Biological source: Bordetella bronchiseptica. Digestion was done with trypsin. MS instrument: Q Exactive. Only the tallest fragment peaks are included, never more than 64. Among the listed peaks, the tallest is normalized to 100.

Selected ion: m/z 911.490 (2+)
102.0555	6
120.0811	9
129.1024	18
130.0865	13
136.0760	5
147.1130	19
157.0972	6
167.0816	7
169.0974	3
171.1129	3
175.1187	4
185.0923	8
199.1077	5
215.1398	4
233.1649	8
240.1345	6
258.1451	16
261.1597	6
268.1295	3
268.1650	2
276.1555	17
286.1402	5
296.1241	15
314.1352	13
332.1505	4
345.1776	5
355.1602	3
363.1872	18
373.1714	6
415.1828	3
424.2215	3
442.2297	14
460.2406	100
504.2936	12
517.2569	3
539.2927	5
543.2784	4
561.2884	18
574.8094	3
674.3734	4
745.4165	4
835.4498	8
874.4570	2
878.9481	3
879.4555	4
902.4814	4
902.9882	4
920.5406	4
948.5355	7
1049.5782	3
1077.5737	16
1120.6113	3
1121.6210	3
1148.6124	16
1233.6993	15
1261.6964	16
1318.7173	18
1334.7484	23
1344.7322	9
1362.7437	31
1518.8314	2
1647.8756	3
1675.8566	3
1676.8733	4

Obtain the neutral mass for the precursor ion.
The value is 1820.965 Da, the product of (m/z − 1.00728) and 2.

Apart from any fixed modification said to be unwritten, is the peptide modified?
Nope.

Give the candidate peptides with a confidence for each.
IFSRPAYIEALTPSEK [very strong, 99%]

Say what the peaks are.
imm(E) at 102.0555 | imm(F) at 120.0811 | y1-H2O at 129.1024 | y1-NH3 at 130.0865 | imm(Y) at 136.0760 | y1 at 147.1130 | internal PS-CO at 157.0972 | internal PS-H2O at 167.0816 | internal PA at 169.0974 | internal TP-CO at 171.1129 | internal PS at 185.0923 | internal TP at 199.1077 | internal LT at 215.1398 | a2 at 233.1649 | y2-H2O at 258.1451 | b2 at 261.1597 | internal TPS-H2O at 268.1295 | y2 at 276.1555 | internal TPS at 286.1402 | internal PSE-H2O at 296.1241 | internal PSE at 314.1352 | y3-H2O at 345.1776 | y3 at 363.1872 | internal TPSE at 415.1828 | y4-H2O at 442.2297 | y4 at 460.2406 | b4 at 504.2936 | b9(2+) at 539.2927 | y5-H2O at 543.2784 | y5 at 561.2884 | b10(2+) at 574.8094 | y6 at 674.3734 | y7 at 745.4165 | b7 at 835.4498 | y8 at 874.4570 | precursor-H2O(2+) at 902.4814 | precursor-H2O(2+) isotope at 902.9882 | a8 at 920.5406 | b8 at 948.5355 | a9 at 1049.5782 | b9 at 1077.5737 | a10 at 1120.6113 | a10 isotope at 1121.6210 | b10 at 1148.6124 | a11 at 1233.6993 | b11 at 1261.6964 | a12 at 1334.7484 | b12-H2O at 1344.7322 | b12 at 1362.7437

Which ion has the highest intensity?
Identity of m/z 460.2406: y4 - the last 4 residues (PSEK), charge 1+.

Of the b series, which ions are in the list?
b2, b4, b7, b8, b9, b10, b11 and b12.

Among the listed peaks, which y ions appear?
y1, y2, y3, y4, y5, y6, y7 and y8.